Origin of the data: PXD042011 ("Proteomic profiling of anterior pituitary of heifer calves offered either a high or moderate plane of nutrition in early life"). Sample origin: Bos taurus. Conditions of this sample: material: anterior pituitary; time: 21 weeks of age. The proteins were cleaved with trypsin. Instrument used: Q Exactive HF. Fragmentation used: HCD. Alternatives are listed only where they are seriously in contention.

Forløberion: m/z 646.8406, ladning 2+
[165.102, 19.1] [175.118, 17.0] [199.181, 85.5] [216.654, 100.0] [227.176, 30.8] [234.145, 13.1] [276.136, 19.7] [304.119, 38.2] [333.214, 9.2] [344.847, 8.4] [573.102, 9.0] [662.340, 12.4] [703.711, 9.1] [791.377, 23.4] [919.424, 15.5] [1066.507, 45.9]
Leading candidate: LIFQEEEAVSK (secure, 99%)
Chemical formula: C58H93N13O20 | Precursor mass error: +0.5 ppm | Share of listed intensity explained: 53% | Bond coverage: 5 of 10 | Protein: Lipopolysaccharide-responsive and beige-like anchor protein (LRBA, A0A3Q1MGD3) | Location: 1153-1163 | Residues the ladder does not order: F3-Q4, E6-A8, S10-K11
Matched peaks: 234.15 is y2, 333.21 is y3, 662.34 is y6, 791.38 is y7, 1066.51 is y9, 227.18 is b2, 199.18 is a2, 276.14 is int(FQ)